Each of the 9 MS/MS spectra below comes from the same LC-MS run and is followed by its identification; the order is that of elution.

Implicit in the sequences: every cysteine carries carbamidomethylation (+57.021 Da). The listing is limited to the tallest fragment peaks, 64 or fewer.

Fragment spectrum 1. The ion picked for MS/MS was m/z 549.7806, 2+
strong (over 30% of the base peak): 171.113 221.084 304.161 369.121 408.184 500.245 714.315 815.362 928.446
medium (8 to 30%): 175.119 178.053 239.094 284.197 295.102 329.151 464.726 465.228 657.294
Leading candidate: VALTGHTDER [near certain]
Molecular formula: C45H75N15O17
Mass error: +0.1 ppm
Order not fixed by the main ion series: H6-D8
Ions assigned: y1 +R (175.119), y2 +E (304.161), y5 +HTD (657.294), y5^2 (329.151), y6 +G (714.315), y7 +T (815.362), y7^2 (408.184), y8 +L (928.446), y8^2 (464.726), y9^2 +A (500.245), b2 +VA (171.113), b3 +L (284.197), y8^2 M+1 (465.228)

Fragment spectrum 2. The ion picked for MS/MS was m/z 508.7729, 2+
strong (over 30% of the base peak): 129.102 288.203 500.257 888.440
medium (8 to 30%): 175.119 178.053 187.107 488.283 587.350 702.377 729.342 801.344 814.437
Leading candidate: KGEDVAELR [near certain]
Molecular formula: C42H73N13O16
Mass error: +1.4 ppm
Order not fixed by the main ion series: G2-E3, A6-E7
Ions assigned: y1 +R (175.119), y2 +L (288.203), y4 +AE (488.283), y5 +V (587.350), y6 +D (702.377), y8 +GE (888.440), b7 (729.342), precursor-NH3^2 (500.257)

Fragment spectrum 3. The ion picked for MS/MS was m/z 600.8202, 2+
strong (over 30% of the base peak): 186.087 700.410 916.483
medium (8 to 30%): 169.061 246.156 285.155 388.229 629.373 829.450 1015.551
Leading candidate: GQLSDAQLAAAR [very likely]
Molecular formula: C49H85N17O18
Mass error: -0.0 ppm
Order not fixed by the main ion series: G1-Q2, L3-D5, Q7-L8, A11-R12
Ions assigned: y2 +AR (246.156), y4 +AA (388.229), y6 +QL (629.373), y7 +A (700.410), y10 +LSD (1015.551), b2 +GQ (186.087), b2-NH3 (169.061)

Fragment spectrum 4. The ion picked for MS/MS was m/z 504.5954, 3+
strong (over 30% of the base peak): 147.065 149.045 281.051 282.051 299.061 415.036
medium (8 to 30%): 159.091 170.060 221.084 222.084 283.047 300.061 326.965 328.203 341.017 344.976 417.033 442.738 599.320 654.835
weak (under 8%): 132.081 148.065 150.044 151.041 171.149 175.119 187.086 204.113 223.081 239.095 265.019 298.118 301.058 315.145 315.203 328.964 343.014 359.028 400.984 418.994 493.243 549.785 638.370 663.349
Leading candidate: WQVVDNDPLNRR [very likely]
Molecular formula: C65H102N22O20
Mass error: +0.2 ppm
Order not fixed by the main ion series: V4-D5, N6-D7, P8-R11
Ions assigned: y1 +R (175.119), y5^2 (328.203), y7^2 +ND (442.738), y9^2 +VD (549.785), y10^2 +V (599.320), y11^2 +Q (663.349), b2 +WQ (315.145), y5-NH3 (638.370), y11-NH3^2 (654.835), b2-NH3 (298.118), Imm-W (159.091)

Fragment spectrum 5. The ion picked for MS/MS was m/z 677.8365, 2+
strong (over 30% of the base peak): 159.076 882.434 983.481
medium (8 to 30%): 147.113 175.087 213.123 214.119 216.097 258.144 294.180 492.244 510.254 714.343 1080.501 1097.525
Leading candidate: SAVNTPAGFTDFK [near certain]
Molecular formula: C61H91N15O20
Mass error: +1.5 ppm
Order not fixed by the main ion series: S1-A2, P6-A7, G8-F9, T10-D11
Ions assigned: y1 +K (147.113), y2 +F (294.180), y4 +TD (510.254), y6 +GF (714.343), y8 +PA (882.434), y9 +T (983.481), y9^2 (492.244), y10 +N (1097.525), b2 +SA (159.076), b3 +V (258.144), y10-NH3 (1080.501), internal VN (214.119), internal NT (216.097)

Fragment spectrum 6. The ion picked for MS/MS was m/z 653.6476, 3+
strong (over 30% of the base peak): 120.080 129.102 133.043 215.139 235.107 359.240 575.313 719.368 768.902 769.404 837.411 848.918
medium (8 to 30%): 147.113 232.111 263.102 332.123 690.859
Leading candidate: DFCVGPTHEEVITDLAR [very likely]
Molecular formula: C84H131N23O29S
Mass error: +0.3 ppm
Order not fixed by the main ion series: D1-F2, P6-I12, T13-D14, L15-R17
Ions assigned: y3 +LAR (359.240), y5 +TD (575.313), y12^2 (690.859), y13^2 +G (719.368), y14^2 +V (768.902), y15^2 +C (848.918), b2 +DF (263.102), a2 (235.107), internal IT (215.139), Imm-F (120.080), Imm-C(cam) (133.043), y14^2 M+1 (769.404)

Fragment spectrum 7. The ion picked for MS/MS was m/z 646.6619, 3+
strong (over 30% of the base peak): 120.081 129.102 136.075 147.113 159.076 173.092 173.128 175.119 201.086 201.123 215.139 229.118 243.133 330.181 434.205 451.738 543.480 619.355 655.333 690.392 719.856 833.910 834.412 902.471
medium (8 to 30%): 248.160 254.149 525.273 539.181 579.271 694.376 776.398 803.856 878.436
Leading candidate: ASIDIEDDGSIKIFGETK [very likely]
Molecular formula: C84H136N20O32
Mass error: +0.5 ppm
Order not fixed by the main ion series: A1-S2, D7-K12, I13-E16
Ions assigned: y1 +K (147.113), y2 +T (248.160), y6 (694.376), y12^2 (655.333), y13^2 +E (719.856), y14^2 +I (776.398), y15^2 +D (833.910), b2 +AS (159.076), y1-H2O (129.102), b3-H2O (254.149), Imm-F (120.081), y15^2 M+1 (834.412)

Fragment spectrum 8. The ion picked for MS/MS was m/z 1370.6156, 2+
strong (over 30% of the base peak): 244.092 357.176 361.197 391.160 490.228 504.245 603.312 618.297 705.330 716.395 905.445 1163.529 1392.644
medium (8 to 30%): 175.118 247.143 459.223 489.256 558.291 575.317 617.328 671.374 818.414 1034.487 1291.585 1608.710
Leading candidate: VFNELIGDDESETQEESLSEQWR [near certain]
Molecular formula: C116H174N30O47
Mass error: +0.7 ppm
Order not fixed by the main ion series: V1-F2, N3-E4, G7-E10, S11-E12
Ions assigned: y1 +R (175.118), y2 +W (361.197), y3 +Q (489.256), y4 +E (618.297), y5 +S (705.330), y6 +L (818.414), y7 +S (905.445), y8 +E (1034.487), y9 +E (1163.529), y10 +Q (1291.585), y11 +T (1392.644), y13 +SE (1608.710), b2 +VF (247.143), b4 +NE (490.228), b5 +L (603.312), b6 +I (716.395), a5 (575.317), internal NE (244.092), internal NEL (357.176), internal FNE (391.160), internal FNEL (504.245)

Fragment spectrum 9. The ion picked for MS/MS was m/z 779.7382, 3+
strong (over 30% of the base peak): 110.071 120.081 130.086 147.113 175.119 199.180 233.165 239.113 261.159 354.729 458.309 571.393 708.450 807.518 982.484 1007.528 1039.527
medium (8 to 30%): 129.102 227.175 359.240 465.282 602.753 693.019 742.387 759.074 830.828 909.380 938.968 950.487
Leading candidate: IFISAGEHDM(ox)ADNIVHIVLAR [very likely]
Molecular formula: C103H165N29O31S
Mass error: -0.8 ppm
Order not fixed by the main ion series: I1-F2, A5-I14, L19-A20
Ions assigned: y1 +R (175.119), y3 +LA (359.240), y4 +V (458.309), y5 +I (571.393), y6 +H (708.450), y6^2 (354.729), y7 +V (807.518), y17^2 (938.968), y18^2 +S (982.484), y19^3 +I (693.019), b2 +IF (261.159), y18-CH4SO^2 (950.487), a2 (233.165), Imm-H (110.071), Imm-F (120.081)

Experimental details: The sample: material: biological traces on historical clothing; extract: SDS-PAGE single band, trypsin digest. Protease for the digest: trypsin. For these measurements the instrument was Orbitrap Astral.